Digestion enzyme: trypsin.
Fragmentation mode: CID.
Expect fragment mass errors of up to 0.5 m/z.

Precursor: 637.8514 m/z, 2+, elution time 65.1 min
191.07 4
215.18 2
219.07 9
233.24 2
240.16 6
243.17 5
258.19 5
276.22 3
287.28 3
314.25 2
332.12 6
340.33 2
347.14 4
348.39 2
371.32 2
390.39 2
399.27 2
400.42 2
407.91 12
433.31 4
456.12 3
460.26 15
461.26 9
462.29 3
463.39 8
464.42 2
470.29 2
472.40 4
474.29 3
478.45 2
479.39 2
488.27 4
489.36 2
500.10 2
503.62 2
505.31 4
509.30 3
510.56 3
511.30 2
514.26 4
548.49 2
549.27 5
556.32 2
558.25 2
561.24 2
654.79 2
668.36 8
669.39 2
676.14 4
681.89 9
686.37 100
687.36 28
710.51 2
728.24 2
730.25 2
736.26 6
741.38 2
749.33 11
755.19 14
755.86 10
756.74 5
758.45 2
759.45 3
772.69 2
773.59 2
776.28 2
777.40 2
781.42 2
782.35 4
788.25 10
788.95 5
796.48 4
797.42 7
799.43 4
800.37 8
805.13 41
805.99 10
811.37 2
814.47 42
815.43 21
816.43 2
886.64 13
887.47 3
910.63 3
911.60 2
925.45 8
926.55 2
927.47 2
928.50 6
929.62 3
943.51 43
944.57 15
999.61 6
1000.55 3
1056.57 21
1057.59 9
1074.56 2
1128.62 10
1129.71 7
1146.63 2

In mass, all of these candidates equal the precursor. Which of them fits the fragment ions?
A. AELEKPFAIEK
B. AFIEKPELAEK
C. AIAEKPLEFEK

Choice B, AFIEKPELAEK.

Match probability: 0.99
Interpreted peaks:
276.22,y2
347.14,y3
460.26,y4
686.37,y6
814.47,y7
407.91,y7(2+)
943.51,y8
1056.57,y9
219.07,b2
332.12,b3
461.26,b4
815.43,b7
928.50,b8
999.61,b9
1128.62,b10
258.19,y2-H2O
796.48,y7-H2O
925.45,y8-H2O
463.39,y8-H2O(2+)
314.25,b3-H2O
191.07,a2
433.31,a4
462.29,b4 13C
687.36,y6 13C
816.43,b7 13C
929.62,b8 13C
944.57,y8 13C
1000.55,b9 13C
1057.59,y9 13C
1129.71,b10 13C